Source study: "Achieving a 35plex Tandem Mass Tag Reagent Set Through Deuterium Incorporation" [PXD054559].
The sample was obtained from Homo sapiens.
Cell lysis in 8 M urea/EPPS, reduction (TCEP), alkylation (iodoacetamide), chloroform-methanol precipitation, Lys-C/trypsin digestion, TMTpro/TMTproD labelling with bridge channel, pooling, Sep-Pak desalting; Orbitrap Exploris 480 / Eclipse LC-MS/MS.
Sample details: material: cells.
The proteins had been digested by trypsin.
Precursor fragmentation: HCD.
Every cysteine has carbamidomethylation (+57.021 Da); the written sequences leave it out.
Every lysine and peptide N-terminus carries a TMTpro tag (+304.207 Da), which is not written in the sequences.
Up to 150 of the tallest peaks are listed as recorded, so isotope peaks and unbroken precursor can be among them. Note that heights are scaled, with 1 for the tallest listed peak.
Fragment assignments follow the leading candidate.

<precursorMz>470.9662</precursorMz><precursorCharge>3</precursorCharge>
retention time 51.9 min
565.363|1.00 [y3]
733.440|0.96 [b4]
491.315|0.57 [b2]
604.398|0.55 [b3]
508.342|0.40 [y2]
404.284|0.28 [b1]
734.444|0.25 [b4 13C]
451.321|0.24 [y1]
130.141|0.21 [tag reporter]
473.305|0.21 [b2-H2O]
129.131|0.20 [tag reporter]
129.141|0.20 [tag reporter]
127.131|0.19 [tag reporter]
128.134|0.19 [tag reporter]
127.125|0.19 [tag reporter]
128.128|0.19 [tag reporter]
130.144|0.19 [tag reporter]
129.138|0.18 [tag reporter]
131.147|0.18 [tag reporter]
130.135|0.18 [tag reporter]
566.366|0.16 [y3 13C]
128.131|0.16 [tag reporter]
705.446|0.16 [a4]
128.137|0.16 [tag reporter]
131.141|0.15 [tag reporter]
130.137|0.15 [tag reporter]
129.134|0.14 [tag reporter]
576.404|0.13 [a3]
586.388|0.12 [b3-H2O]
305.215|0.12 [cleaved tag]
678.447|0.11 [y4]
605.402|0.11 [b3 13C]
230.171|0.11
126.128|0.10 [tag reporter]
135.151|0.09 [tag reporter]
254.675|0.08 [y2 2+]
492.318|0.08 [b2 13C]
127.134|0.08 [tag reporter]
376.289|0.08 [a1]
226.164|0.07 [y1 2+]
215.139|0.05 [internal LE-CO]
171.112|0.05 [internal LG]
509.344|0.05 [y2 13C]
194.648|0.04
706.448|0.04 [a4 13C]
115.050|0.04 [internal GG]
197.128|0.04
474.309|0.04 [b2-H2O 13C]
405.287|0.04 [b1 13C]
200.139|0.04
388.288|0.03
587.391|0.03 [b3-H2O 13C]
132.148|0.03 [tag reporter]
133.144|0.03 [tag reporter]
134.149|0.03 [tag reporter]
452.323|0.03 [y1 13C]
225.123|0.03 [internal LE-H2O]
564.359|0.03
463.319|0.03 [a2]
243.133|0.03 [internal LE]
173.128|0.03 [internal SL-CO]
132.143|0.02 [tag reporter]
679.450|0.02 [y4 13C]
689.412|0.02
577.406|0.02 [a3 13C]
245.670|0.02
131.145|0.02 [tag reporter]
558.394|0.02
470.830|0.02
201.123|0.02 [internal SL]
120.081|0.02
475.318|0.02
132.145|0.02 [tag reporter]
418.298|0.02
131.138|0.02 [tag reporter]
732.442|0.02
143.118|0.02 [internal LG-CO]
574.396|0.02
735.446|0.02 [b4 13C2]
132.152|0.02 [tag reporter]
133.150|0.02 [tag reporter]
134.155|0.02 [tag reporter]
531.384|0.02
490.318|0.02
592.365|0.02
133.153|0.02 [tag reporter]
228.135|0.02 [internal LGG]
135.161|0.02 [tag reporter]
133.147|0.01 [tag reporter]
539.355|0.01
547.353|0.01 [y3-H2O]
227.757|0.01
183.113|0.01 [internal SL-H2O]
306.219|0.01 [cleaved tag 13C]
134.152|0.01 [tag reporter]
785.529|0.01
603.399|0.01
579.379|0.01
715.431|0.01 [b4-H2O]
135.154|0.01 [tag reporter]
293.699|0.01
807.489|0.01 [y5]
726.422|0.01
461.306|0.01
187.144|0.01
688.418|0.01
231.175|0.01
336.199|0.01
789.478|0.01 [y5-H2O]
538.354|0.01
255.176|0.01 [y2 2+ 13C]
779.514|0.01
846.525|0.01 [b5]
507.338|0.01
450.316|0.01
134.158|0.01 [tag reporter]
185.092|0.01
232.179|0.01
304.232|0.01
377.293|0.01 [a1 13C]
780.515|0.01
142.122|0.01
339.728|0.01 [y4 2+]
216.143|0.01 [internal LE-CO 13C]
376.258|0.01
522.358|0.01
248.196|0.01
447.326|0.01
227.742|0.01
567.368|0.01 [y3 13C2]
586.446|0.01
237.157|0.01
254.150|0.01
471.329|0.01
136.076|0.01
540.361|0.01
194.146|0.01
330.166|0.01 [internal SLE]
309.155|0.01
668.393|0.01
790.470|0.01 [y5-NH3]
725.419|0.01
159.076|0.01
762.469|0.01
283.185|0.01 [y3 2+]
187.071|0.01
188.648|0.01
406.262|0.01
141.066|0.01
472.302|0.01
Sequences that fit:
1. VSLELGGK, confident, 99%
Mods: only the fixed ones | Monoisotopic mass: 1409.8739 Da | Explained intensity: 91% | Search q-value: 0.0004